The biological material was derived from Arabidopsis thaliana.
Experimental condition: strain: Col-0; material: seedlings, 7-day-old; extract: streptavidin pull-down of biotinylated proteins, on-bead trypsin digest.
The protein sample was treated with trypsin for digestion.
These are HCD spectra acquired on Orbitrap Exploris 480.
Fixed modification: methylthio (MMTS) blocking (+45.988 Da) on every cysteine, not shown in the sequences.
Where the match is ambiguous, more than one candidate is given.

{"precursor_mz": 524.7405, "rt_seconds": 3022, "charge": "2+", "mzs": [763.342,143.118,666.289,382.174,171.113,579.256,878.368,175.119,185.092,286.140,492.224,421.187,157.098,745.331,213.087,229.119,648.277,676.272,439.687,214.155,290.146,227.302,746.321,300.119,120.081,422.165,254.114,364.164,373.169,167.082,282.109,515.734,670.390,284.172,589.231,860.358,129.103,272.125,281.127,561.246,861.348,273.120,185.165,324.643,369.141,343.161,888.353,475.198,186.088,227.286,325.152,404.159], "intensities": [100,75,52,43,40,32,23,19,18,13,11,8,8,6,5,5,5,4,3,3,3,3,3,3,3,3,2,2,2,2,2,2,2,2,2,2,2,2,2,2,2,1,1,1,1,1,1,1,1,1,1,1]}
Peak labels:
m/z 763.34: y7
m/z 143.12: a2
m/z 666.29: y6
m/z 382.17: y7^2
m/z 171.11: b2
m/z 579.26: y5
m/z 878.37: y8
m/z 175.12: y1
m/z 185.09: PS internal
m/z 286.14: b3
m/z 492.22: y4
m/z 421.19: y3
m/z 157.10: PS-CO internal
m/z 745.33: y7-H2O
m/z 213.09: DP internal
m/z 229.12: LD internal
m/z 648.28: y6-H2O
m/z 439.69: y8^2
m/z 290.15: y2
m/z 746.32: y7-NH3
m/z 300.12: DPS internal
m/z 254.11: PSS-H2O internal
m/z 373.17: y7-H2O^2
m/z 167.08: PS-H2O internal
m/z 282.11: DPS-H2O internal
m/z 515.73: prec-H2O^2
m/z 589.23: PSSAMD internal
m/z 860.36: y8-H2O
m/z 272.13: PSS internal
m/z 281.13: y5-H2O^2
m/z 561.25: y5-H2O
m/z 861.35: y8-NH3
m/z 273.12: y2-NH3
m/z 324.64: y6-H2O^2
m/z 343.16: PSSA internal
m/z 475.20: y4-NH3
m/z 404.16: y3-NH3
Likeliest peptide: GLDPSSAMDR, probability 99%
Modifications: none; Molecular formula: C41H69N13O17S; Calculated mass: 1047.4655 Da; Error: +0.9 ppm; Bond coverage: 8 of 9; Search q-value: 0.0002; Observed mass: 1047.466 Da